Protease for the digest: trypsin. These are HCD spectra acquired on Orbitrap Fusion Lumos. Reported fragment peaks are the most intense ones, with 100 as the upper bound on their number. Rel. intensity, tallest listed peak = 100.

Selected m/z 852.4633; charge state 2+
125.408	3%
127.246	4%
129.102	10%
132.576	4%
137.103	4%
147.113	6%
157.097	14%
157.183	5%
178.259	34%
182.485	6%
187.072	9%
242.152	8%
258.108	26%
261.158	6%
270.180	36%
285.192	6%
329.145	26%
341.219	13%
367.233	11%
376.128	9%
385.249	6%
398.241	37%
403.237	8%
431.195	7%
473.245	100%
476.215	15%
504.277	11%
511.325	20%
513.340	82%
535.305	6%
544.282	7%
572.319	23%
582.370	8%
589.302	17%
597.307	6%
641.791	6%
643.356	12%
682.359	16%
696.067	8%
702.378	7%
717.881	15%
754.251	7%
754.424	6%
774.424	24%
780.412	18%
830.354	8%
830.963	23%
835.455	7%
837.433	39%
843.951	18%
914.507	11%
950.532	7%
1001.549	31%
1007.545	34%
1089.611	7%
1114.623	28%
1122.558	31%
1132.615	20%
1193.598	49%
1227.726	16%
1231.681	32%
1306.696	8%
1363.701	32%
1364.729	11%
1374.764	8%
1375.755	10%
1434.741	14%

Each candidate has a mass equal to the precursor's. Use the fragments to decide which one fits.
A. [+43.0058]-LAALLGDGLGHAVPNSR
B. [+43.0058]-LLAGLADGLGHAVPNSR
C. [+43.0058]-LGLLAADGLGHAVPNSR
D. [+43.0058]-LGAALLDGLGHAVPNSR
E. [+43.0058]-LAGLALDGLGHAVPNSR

Answer: B
Count of matched b and y ions: 15 for A, 26 for B, 18 for C, 15 for D and 17 for E.

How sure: very likely
Assignments:
mz,ion
473.245,y4
1193.598,y12
837.433,y8
398.241,b4
270.180,b2
1007.545,y10
1231.681,b13
1363.701,y14
1122.558,y11
1114.623,b12-H2O
774.424,y16(2+)
572.319,y5
511.325,b5
1132.615,b12
780.412,y7
843.951,precursor-NH3(2+)
682.359,y14(2+)
717.881,y15(2+)
157.097,b1
1434.741,y15
341.219,b3
643.356,y6
504.277,y10(2+)
129.102,a1
187.072,internal-AD
582.370,b6
1306.696,y13
242.152,internal-LAG
950.532,y9
597.307,y12(2+)
754.424,b8